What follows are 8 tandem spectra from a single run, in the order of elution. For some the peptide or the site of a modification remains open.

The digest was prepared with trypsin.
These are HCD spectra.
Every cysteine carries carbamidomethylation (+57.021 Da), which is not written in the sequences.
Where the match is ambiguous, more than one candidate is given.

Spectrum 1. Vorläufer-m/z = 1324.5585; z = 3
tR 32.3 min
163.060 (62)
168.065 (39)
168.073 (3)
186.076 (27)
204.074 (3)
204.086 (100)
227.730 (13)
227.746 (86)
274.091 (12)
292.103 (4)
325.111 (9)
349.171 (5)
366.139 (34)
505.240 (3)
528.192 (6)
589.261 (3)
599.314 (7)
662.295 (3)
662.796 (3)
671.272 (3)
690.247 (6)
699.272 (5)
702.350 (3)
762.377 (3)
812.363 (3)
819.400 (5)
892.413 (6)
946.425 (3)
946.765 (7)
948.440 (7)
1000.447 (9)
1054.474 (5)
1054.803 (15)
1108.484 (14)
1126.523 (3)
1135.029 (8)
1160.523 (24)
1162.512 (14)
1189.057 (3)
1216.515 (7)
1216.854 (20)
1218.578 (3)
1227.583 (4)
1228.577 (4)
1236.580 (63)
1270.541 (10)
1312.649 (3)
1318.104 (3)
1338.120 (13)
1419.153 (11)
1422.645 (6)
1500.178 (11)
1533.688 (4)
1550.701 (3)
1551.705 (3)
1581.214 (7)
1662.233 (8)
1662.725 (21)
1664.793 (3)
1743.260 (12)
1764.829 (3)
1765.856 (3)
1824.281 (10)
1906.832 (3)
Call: AGVNYTLQVYPDEGYHISDK, glycosylated (about 1703 Da of glycan, composition uncertain) (confidence 0.90)
Annotation:
163.060 (62) <unknown>
168.065 (39) <ox HexNAc-2H2O>
168.073 (3) <unknown>
186.076 (27) <ox HexNAc-H2O>
204.074 (3) <unknown>
204.086 (100) <ox HexNAc>
227.730 (13) <unknown>
227.746 (86) <unknown>
274.091 (12) <unknown>
292.103 (4) <unknown>
325.111 (9) <unknown>
349.171 (5) <y3>
366.139 (34) <ox HexHexNAc>
505.240 (3) <b5>
528.192 (6) <ox Hex2HexNAc>
589.261 (3) <b6-NH3>
599.314 (7) <y5>
662.295 (3) <y11++>
662.796 (3) <y11++ 13C>
671.272 (3) <unknown>
690.247 (6) <unknown>
699.272 (5) <int(PDEGYH)>
702.350 (3) <b7-NH3>
762.377 (3) <y6>
812.363 (3) <unknown>
819.400 (5) <y7>
892.413 (6) <Y2+++>
946.425 (3) <Y3+++>
946.765 (7) <Y3+++ 13C>
948.440 (7) <y8>
1000.447 (9) <Y4+++>
1054.474 (5) <Y5+++>
1054.803 (15) <Y5+++ 13C>
1108.484 (14) <unknown>
1126.523 (3) <unknown>
1135.029 (8) <unknown>
1160.523 (24) <y10>
1162.512 (14) <unknown>
1189.057 (3) <unknown>
1216.515 (7) <unknown>
1216.854 (20) <unknown>
1218.578 (3) <unknown>
1227.583 (4) <unknown>
1228.577 (4) <unknown>
1236.580 (63) <Y1++>
1270.541 (10) <unknown>
1312.649 (3) <unknown>
1318.104 (3) <unknown>
1338.120 (13) <Y2++>
1419.153 (11) <Y3++>
1422.645 (6) <y12>
1500.178 (11) <Y4++>
1533.688 (4) <y13-NH3>
1550.701 (3) <y13>
1551.705 (3) <y13 13C>
1581.214 (7) <unknown>
1662.233 (8) <unknown>
1662.725 (21) <unknown>
1664.793 (3) <unknown>
1743.260 (12) <unknown>
1764.829 (3) <y15>
1765.856 (3) <unknown>
1824.281 (10) <unknown>
1906.832 (3) <unknown>

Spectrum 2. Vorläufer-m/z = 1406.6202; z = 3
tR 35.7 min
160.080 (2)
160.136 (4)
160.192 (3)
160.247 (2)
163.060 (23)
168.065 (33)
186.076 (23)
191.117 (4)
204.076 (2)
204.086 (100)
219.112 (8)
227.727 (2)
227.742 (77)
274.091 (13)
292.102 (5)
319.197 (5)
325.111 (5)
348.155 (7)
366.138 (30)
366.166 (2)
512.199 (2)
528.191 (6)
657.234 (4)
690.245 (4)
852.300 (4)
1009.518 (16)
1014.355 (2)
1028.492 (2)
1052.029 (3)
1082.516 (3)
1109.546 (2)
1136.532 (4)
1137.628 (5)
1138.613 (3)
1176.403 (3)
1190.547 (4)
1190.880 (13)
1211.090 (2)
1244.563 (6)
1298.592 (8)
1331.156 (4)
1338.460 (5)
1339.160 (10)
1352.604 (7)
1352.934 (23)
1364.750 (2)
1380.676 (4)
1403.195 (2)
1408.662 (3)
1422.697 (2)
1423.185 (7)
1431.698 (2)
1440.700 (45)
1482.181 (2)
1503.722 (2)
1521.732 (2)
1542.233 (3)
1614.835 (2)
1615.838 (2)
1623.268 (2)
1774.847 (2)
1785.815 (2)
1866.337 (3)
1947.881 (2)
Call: FAEINGSALCSYNIKPSEYTLTAK carrying about 1541 Da of N-glycan of unsettled composition (confidence 0.90)
Annotation:
160.080 (2) <unknown>
160.136 (4) <unknown>
160.192 (3) <unknown>
160.247 (2) <unknown>
163.060 (23) <unknown>
168.065 (33) <ox HexNAc-2H2O>
186.076 (23) <ox HexNAc-H2O>
191.117 (4) <a2>
204.076 (2) <unknown>
204.086 (100) <ox HexNAc>
219.112 (8) <b2>
227.727 (2) <unknown>
227.742 (77) <unknown>
274.091 (13) <unknown>
292.102 (5) <unknown>
319.197 (5) <y3>
325.111 (5) <unknown>
348.155 (7) <b3>
366.138 (30) <ox HexHexNAc>
366.166 (2) <unknown>
512.199 (2) <unknown>
528.191 (6) <ox Hex2HexNAc>
657.234 (4) <unknown>
690.245 (4) <unknown>
852.300 (4) <unknown>
1009.518 (16) <y9>
1014.355 (2) <unknown>
1028.492 (2) <Y2+++>
1052.029 (3) <y19++>
1082.516 (3) <Y3+++>
1109.546 (2) <unknown>
1136.532 (4) <Y4+++>
1137.628 (5) <unknown>
1138.613 (3) <unknown>
1176.403 (3) <unknown>
1190.547 (4) <Y5+++>
1190.880 (13) <Y5+++ 13C>
1211.090 (2) <unknown>
1244.563 (6) <unknown>
1298.592 (8) <unknown>
1331.156 (4) <unknown>
1338.460 (5) <unknown>
1339.160 (10) <Y0++>
1352.604 (7) <unknown>
1352.934 (23) <unknown>
1364.750 (2) <y12>
1380.676 (4) <unknown>
1403.195 (2) <unknown>
1408.662 (3) <unknown>
1422.697 (2) <unknown>
1423.185 (7) <unknown>
1431.698 (2) <unknown>
1440.700 (45) <Y1++>
1482.181 (2) <unknown>
1503.722 (2) <unknown>
1521.732 (2) <unknown>
1542.233 (3) <Y2++>
1614.835 (2) <y14>
1615.838 (2) <y14 13C>
1623.268 (2) <Y3++>
1774.847 (2) <unknown>
1785.815 (2) <unknown>
1866.337 (3) <unknown>
1947.881 (2) <unknown>

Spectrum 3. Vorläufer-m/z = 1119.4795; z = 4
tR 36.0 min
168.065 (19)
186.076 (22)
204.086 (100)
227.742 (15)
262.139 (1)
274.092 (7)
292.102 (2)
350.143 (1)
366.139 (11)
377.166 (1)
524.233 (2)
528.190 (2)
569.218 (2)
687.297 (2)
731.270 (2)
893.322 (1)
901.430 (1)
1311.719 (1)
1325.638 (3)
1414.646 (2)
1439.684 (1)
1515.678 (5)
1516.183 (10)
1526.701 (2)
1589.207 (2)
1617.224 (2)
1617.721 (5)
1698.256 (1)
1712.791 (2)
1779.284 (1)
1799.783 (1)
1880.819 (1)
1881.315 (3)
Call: VDQNDNTSLQWSNPAQQTLYFDDK, glycosylated (about 1648 Da of glycan, composition uncertain) (confidence 0.90)
Annotation:
168.065 (19) <ox HexNAc-2H2O>
186.076 (22) <ox HexNAc-H2O>
204.086 (100) <ox HexNAc>
227.742 (15) <unknown>
262.139 (1) <y2>
274.092 (7) <unknown>
292.102 (2) <unknown>
350.143 (1) <unknown>
366.139 (11) <ox HexHexNAc>
377.166 (1) <y3>
524.233 (2) <y4>
528.190 (2) <ox Hex2HexNAc>
569.218 (2) <unknown>
687.297 (2) <y5>
731.270 (2) <unknown>
893.322 (1) <unknown>
901.430 (1) <y7>
1311.719 (1) <unknown>
1325.638 (3) <y11>
1414.646 (2) <unknown>
1439.684 (1) <y12>
1515.678 (5) <Y1++>
1516.183 (10) <Y1++ 13C>
1526.701 (2) <y13>
1589.207 (2) <unknown>
1617.224 (2) <Y2++>
1617.721 (5) <Y2++ 13C>
1698.256 (1) <Y3++>
1712.791 (2) <y14>
1779.284 (1) <Y4++>
1799.783 (1) <unknown>
1880.819 (1) <unknown>
1881.315 (3) <unknown>

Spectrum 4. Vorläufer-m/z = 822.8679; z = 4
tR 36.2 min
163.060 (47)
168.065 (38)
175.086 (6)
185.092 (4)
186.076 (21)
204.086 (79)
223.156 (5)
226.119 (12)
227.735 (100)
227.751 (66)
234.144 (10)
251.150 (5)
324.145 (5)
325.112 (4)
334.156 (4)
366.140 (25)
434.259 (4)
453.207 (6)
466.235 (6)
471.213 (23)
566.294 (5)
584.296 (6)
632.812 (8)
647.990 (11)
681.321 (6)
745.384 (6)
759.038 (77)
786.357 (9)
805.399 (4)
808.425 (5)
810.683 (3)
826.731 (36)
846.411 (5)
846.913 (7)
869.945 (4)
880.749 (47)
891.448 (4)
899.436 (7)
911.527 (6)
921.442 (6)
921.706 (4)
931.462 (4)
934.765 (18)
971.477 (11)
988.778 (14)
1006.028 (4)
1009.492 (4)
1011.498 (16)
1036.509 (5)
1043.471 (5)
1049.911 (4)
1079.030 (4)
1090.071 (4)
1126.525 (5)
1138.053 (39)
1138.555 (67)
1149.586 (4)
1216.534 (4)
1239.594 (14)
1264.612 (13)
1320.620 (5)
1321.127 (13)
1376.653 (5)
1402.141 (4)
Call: FWHISDLHLDPN[+1216.4229]YTVSK (confidence 0.90)
Annotation:
163.060 (47) <unknown>
168.065 (38) <ox HexNAc-2H2O>
175.086 (6) <unknown>
185.092 (4) <unknown>
186.076 (21) <ox HexNAc-H2O>
204.086 (79) <ox HexNAc>
223.156 (5) <int(HI-CO)>
226.119 (12) <unknown>
227.735 (100) <unknown>
227.751 (66) <unknown>
234.144 (10) <y2>
251.150 (5) <int(HI)>
324.145 (5) <int(WH)>
325.112 (4) <unknown>
334.156 (4) <b2>
366.140 (25) <ox HexHexNAc>
434.259 (4) <y4>
453.207 (6) <b3-H2O>
466.235 (6) <unknown>
471.213 (23) <b3>
566.294 (5) <b4-H2O>
584.296 (6) <b4>
632.812 (8) <b10++>
647.990 (11) <unknown>
681.321 (6) <unknown>
745.384 (6) <unknown>
759.038 (77) <Y1+++>
786.357 (9) <b6>
805.399 (4) <unknown>
808.425 (5) <y7>
810.683 (3) <unknown>
826.731 (36) <Y2+++>
846.411 (5) <unknown>
846.913 (7) <unknown>
869.945 (4) <y15++>
880.749 (47) <Y3+++>
891.448 (4) <unknown>
899.436 (7) <b7>
911.527 (6) <unknown>
921.442 (6) <unknown>
921.706 (4) <unknown>
931.462 (4) <unknown>
934.765 (18) <Y4+++>
971.477 (11) <unknown>
988.778 (14) <Y5+++>
1006.028 (4) <unknown>
1009.492 (4) <unknown>
1011.498 (16) <unknown>
1036.509 (5) <b8>
1043.471 (5) <unknown>
1049.911 (4) <unknown>
1079.030 (4) <unknown>
1090.071 (4) <unknown>
1126.525 (5) <unknown>
1138.053 (39) <Y1++>
1138.555 (67) <Y1++ 13C>
1149.586 (4) <b9>
1216.534 (4) <unknown>
1239.594 (14) <Y2++>
1264.612 (13) <b10>
1320.620 (5) <Y3++>
1321.127 (13) <Y3++ 13C>
1376.653 (5) <unknown>
1402.141 (4) <unknown>

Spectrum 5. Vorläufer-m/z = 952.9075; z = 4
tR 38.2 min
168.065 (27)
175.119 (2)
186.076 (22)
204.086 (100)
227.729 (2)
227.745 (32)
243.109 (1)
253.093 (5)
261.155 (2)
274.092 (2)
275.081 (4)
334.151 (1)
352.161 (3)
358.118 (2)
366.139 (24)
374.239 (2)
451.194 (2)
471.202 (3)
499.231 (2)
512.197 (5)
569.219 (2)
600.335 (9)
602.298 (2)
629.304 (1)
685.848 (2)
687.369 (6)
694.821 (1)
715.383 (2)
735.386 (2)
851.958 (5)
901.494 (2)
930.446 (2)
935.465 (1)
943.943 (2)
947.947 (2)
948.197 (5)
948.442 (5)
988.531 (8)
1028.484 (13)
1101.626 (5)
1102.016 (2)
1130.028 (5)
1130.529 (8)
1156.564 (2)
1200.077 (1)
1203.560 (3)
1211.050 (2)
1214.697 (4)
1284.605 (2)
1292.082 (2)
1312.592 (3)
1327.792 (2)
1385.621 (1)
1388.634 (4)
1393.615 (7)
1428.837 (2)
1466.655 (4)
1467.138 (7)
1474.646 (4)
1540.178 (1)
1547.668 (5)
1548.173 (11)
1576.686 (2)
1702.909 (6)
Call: HDVFCGFLLCTNLTR carrying about 1956 Da of N-glycan of unsettled composition (confidence 0.90)
Annotation:
168.065 (27) <ox HexNAc-2H2O>
175.119 (2) <y1>
186.076 (22) <ox HexNAc-H2O>
204.086 (100) <ox HexNAc>
227.729 (2) <unknown>
227.745 (32) <unknown>
243.109 (1) <unknown>
253.093 (5) <b2>
261.155 (2) <unknown>
274.092 (2) <unknown>
275.081 (4) <unknown>
334.151 (1) <b3-H2O>
352.161 (3) <b3>
358.118 (2) <unknown>
366.139 (24) <ox HexHexNAc>
374.239 (2) <unknown>
451.194 (2) <unknown>
471.202 (3) <unknown>
499.231 (2) <b4>
512.197 (5) <ox HexHexNAcFuc>
569.219 (2) <unknown>
600.335 (9) <unknown>
602.298 (2) <unknown>
629.304 (1) <unknown>
685.848 (2) <unknown>
687.369 (6) <unknown>
694.821 (1) <unknown>
715.383 (2) <unknown>
735.386 (2) <unknown>
851.958 (5) <unknown>
901.494 (2) <unknown>
930.446 (2) <unknown>
935.465 (1) <unknown>
943.943 (2) <unknown>
947.947 (2) <unknown>
948.197 (5) <unknown>
948.442 (5) <unknown>
988.531 (8) <unknown>
1028.484 (13) <Y1++>
1101.626 (5) <unknown>
1102.016 (2) <unknown>
1130.028 (5) <Y2++>
1130.529 (8) <Y2++ 13C>
1156.564 (2) <unknown>
1200.077 (1) <unknown>
1203.560 (3) <unknown>
1211.050 (2) <Y3++>
1214.697 (4) <unknown>
1284.605 (2) <unknown>
1292.082 (2) <Y4++>
1312.592 (3) <unknown>
1327.792 (2) <unknown>
1385.621 (1) <unknown>
1388.634 (4) <unknown>
1393.615 (7) <unknown>
1428.837 (2) <unknown>
1466.655 (4) <unknown>
1467.138 (7) <unknown>
1474.646 (4) <unknown>
1540.178 (1) <unknown>
1547.668 (5) <unknown>
1548.173 (11) <unknown>
1576.686 (2) <unknown>
1702.909 (6) <unknown>

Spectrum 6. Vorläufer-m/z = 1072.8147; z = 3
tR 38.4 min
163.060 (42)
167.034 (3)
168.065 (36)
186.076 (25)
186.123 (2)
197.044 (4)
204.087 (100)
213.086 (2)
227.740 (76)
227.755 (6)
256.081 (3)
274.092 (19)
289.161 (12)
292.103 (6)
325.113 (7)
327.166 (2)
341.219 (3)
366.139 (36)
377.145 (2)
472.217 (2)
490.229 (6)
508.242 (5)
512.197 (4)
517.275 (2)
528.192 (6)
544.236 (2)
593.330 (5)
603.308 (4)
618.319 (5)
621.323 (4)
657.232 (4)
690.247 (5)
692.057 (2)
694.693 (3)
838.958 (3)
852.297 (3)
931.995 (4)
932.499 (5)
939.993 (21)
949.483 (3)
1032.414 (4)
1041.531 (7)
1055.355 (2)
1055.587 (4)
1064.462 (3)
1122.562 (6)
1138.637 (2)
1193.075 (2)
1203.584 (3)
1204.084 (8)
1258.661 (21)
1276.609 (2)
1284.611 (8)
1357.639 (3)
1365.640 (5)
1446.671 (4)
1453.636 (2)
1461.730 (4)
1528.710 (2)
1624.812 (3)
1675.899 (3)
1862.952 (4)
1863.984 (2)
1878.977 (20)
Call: LSYSGIPLNLTLDNR, glycosylated (about 1541 Da of glycan, composition uncertain) (confidence 0.90)
Annotation:
163.060 (42) <unknown>
167.034 (3) <unknown>
168.065 (36) <ox HexNAc-2H2O>
186.076 (25) <ox HexNAc-H2O>
186.123 (2) <unknown>
197.044 (4) <unknown>
204.087 (100) <ox HexNAc>
213.086 (2) <unknown>
227.740 (76) <unknown>
227.755 (6) <unknown>
256.081 (3) <unknown>
274.092 (19) <unknown>
289.161 (12) <y2>
292.103 (6) <unknown>
325.113 (7) <unknown>
327.166 (2) <unknown>
341.219 (3) <int(LNL)>
366.139 (36) <ox HexHexNAc>
377.145 (2) <unknown>
472.217 (2) <unknown>
490.229 (6) <b5-H2O>
508.242 (5) <b5>
512.197 (4) <unknown>
517.275 (2) <y4>
528.192 (6) <ox Hex2HexNAc>
544.236 (2) <unknown>
593.330 (5) <a6>
603.308 (4) <b6-H2O>
618.319 (5) <y5>
621.323 (4) <b6>
657.232 (4) <unknown>
690.247 (5) <unknown>
692.057 (2) <unknown>
694.693 (3) <Y2+++>
838.958 (3) <unknown>
852.297 (3) <unknown>
931.995 (4) <unknown>
932.499 (5) <unknown>
939.993 (21) <Y1++>
949.483 (3) <unknown>
1032.414 (4) <unknown>
1041.531 (7) <Y2++>
1055.355 (2) <unknown>
1055.587 (4) <y9>
1064.462 (3) <unknown>
1122.562 (6) <Y3++>
1138.637 (2) <unknown>
1193.075 (2) <unknown>
1203.584 (3) <Y4++>
1204.084 (8) <Y4++ 13C>
1258.661 (21) <unknown>
1276.609 (2) <unknown>
1284.611 (8) <Y5++>
1357.639 (3) <unknown>
1365.640 (5) <unknown>
1446.671 (4) <unknown>
1453.636 (2) <unknown>
1461.730 (4) <unknown>
1528.710 (2) <unknown>
1624.812 (3) <unknown>
1675.899 (3) <Y0>
1862.952 (4) <unknown>
1863.984 (2) <unknown>
1878.977 (20) <Y1>

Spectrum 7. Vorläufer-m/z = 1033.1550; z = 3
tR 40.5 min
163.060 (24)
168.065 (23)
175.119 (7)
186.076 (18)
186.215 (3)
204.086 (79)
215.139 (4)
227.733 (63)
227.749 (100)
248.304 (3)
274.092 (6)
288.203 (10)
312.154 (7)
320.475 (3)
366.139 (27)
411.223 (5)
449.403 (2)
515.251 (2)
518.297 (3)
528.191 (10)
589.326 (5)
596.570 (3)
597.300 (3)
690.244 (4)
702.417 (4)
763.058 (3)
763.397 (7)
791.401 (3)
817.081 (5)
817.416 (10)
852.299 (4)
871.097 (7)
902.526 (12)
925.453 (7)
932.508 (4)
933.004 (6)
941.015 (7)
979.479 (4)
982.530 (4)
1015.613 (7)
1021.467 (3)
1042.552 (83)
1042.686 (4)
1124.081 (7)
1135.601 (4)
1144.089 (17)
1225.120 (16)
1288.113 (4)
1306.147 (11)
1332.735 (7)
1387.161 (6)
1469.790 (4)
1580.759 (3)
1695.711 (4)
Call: ELSVWHN[+1216.4229]ISIIATEIR (confidence 0.90)
Annotation:
163.060 (24) <unknown>
168.065 (23) <ox HexNAc-2H2O>
175.119 (7) <y1>
186.076 (18) <ox HexNAc-H2O>
186.215 (3) <unknown>
204.086 (79) <ox HexNAc>
215.139 (4) <a2>
227.733 (63) <unknown>
227.749 (100) <unknown>
248.304 (3) <unknown>
274.092 (6) <unknown>
288.203 (10) <y2>
312.154 (7) <b3-H2O>
320.475 (3) <unknown>
366.139 (27) <ox HexHexNAc>
411.223 (5) <b4-H2O>
449.403 (2) <unknown>
515.251 (2) <unknown>
518.297 (3) <y4>
528.191 (10) <ox Hex2HexNAc>
589.326 (5) <y5>
596.570 (3) <unknown>
597.300 (3) <b5-H2O>
690.244 (4) <unknown>
702.417 (4) <y6>
763.058 (3) <Y2+++>
763.397 (7) <Y2+++ 13C>
791.401 (3) <unknown>
817.081 (5) <Y3+++>
817.416 (10) <Y3+++ 13C>
852.299 (4) <unknown>
871.097 (7) <Y4+++>
902.526 (12) <y8>
925.453 (7) <unknown>
932.508 (4) <unknown>
933.004 (6) <unknown>
941.015 (7) <Y0++>
979.479 (4) <unknown>
982.530 (4) <unknown>
1015.613 (7) <y9>
1021.467 (3) <unknown>
1042.552 (83) <Y1++>
1042.686 (4) <unknown>
1124.081 (7) <unknown>
1135.601 (4) <unknown>
1144.089 (17) <Y2++>
1225.120 (16) <Y3++>
1288.113 (4) <unknown>
1306.147 (11) <Y4++>
1332.735 (7) <unknown>
1387.161 (6) <Y5++>
1469.790 (4) <unknown>
1580.759 (3) <unknown>
1695.711 (4) <unknown>

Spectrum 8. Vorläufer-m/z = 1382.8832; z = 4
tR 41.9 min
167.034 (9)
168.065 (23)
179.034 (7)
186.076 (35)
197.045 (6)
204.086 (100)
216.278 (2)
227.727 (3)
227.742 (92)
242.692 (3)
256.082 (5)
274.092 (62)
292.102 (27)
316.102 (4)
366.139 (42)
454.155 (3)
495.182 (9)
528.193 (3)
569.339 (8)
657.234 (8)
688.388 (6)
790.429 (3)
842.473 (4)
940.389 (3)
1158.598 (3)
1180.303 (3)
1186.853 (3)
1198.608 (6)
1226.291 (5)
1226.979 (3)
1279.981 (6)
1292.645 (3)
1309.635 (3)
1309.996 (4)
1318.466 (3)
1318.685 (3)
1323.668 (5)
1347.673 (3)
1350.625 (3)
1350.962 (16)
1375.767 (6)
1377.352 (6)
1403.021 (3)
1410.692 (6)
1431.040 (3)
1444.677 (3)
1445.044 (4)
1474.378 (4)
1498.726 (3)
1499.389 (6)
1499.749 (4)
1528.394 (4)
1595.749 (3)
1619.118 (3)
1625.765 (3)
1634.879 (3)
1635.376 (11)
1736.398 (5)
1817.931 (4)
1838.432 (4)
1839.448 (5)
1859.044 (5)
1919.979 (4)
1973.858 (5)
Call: unassigned